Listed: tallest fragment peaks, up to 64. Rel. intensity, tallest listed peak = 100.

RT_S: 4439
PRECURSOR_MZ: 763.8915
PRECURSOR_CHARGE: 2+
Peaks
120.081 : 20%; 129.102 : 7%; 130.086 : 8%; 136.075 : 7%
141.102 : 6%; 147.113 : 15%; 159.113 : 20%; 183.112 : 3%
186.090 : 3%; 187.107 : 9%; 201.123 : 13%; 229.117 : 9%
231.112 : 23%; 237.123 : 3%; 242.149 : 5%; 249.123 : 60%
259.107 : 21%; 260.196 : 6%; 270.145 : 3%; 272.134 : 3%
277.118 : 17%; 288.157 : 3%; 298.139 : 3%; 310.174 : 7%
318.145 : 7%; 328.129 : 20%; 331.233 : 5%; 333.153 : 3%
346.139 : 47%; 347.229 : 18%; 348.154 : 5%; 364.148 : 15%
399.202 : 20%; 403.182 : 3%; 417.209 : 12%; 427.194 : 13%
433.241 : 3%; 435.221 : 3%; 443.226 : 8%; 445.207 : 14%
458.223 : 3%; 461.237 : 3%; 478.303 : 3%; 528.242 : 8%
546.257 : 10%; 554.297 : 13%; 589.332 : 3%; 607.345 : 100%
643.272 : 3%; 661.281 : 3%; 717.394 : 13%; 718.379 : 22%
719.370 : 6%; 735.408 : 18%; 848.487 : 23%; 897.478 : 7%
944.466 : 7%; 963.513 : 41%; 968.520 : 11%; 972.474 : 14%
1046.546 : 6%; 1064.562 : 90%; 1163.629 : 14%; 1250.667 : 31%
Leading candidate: EFSVTDIQPYSIK (prob. 99%)
Modifications: none
Elemental formula: C70H107N15O23
Monoisotopic mass: 1525.7664 Da
Bonds covered: 10 of 12
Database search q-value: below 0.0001
Precursor neutral mass: 1525.768 Da
Order not shown by the fragments: E1-F2, P9-Y10
Assignments: immonium F at 120.081, y1-H2O at 129.102, y1-NH3 at 130.086, immonium Y at 136.075, y1 at 147.113, int(SV-CO) at 159.113, int(VT-H2O) at 183.112, int(SV) at 187.107, int(VT) at 201.123, int(DI) at 229.117, int(IQ) at 242.149, a2 at 249.123, b2-H2O at 259.107, y2 at 260.196, int(SVT-H2O) at 270.145, b2 at 277.118, int(SVT) at 288.157, b3-H2O at 346.139, y3 at 347.229, int(PYS) at 348.154, b3 at 364.148, int(SVTD) at 403.182, int(FSVT) at 435.221, b4-H2O at 445.207, int(TDIQ) at 458.223, int(PYSI) at 461.237, b5-H2O at 546.257, y5-H2O at 589.332, y5 at 607.345, b6-H2O at 661.281, y6-H2O at 717.394, y6-NH3 at 718.379, y6 at 735.408, y7 at 848.487, y8 at 963.513, y9-H2O at 1046.546, y9 at 1064.562, y10 at 1163.629, y11 at 1250.667

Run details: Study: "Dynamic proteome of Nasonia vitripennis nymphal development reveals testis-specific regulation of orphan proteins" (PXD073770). The sample was taken from Nasonia vitripennis. Proteolysis was carried out with trypsin. For these measurements the instrument was Q Exactive HF.